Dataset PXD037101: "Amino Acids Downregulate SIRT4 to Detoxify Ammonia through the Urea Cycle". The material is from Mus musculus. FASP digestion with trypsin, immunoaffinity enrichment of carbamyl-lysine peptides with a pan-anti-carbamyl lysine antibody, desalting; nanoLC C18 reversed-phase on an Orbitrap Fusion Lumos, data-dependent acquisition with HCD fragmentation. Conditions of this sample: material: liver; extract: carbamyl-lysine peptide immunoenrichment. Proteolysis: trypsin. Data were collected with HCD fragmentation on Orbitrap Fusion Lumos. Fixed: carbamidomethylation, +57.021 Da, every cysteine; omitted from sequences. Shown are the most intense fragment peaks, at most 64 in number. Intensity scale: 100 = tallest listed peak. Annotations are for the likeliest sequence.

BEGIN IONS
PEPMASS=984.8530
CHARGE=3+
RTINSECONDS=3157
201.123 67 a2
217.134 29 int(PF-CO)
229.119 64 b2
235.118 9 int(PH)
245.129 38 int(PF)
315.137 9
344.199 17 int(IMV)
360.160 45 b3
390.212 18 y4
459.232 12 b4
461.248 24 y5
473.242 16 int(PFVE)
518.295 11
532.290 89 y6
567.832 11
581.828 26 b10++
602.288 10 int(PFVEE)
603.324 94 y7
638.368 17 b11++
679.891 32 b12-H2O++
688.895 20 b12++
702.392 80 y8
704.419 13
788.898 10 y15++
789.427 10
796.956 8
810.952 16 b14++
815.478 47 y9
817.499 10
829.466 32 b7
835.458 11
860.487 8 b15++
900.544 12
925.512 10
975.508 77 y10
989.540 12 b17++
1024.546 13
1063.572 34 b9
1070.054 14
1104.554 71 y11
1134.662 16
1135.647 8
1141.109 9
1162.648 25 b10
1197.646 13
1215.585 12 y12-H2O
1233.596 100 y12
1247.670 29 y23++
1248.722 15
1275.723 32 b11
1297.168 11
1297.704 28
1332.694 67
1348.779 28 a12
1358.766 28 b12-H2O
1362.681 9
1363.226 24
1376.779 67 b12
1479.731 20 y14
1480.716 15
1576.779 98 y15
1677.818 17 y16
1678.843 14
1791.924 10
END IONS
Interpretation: DIMVTIRPHVLTPFVEECLVAAAGGTR, probability 0.99
Chemical formula: C130H214N36O38S2 | Monoisotopic mass: 2951.5361 Da | Error: +0.4 ppm | From protein: Electrogenic aspartate/glutamate antiporter SLC25A13, mitochondrial (Slc25a13, Q9QXX4) | Organism: Mus musculus | Observed mass: 2951.537 Da